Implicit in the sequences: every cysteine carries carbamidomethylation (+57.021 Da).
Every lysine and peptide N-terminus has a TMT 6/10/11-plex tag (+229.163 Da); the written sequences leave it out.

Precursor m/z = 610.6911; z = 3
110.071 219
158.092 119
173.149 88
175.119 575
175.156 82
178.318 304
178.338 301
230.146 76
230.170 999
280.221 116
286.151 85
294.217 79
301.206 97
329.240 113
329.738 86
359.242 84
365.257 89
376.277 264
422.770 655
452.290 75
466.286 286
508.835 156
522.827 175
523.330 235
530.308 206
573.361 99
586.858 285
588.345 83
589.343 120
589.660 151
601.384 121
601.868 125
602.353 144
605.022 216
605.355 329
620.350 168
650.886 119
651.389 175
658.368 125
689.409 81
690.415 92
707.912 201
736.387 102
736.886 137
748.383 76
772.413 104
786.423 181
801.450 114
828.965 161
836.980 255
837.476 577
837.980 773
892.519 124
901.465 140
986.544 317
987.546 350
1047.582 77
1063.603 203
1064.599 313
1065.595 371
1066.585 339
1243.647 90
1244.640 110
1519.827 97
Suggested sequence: KAADSLQQNLQR
Estimated confidence: almost certain
Modifications: only the fixed ones
Chemical formula: C72[13C]8H138N22[15N]2O24
Precursor error: -0.6 ppm
Explained intensity: 44%
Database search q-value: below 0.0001
Source protein: Lysine-rich nucleolar protein 1 (KNOP1, Q1ED39)
Species: Homo sapiens
Measured neutral mass: 1829.051 Da
Stretches of unproven order: L10-Q11
Peaks accounted for:
ion	m/z
y1-17	158.092
y1	175.119
whole tag	230.170
y2-17	286.151
b1(2+)	294.217
b2(2+)	329.738
b3(2+)	365.257
b4(2+)	422.770
b5(2+)	466.286
b6(2+)	522.827
y4	530.308
b7(2+)	586.858
precursor-17(3+)	605.022
precursor-17(3+) isotope	605.355
b8(2+)	650.886
b8(2+) isotope	651.389
y5	658.368
b9(2+)	707.912
y6	786.423
y8	986.544
y8 isotope	987.546
y11	1243.647
y11 isotope	1244.640

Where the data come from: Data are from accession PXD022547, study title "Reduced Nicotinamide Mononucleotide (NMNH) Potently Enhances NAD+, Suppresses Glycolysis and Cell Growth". The biological source of the sample is Homo sapiens. Sample conditions: material: cultured cells. The peptides result from digestion with trypsin. Precursors were fragmented using HCD; instrument: Orbitrap Fusion Lumos.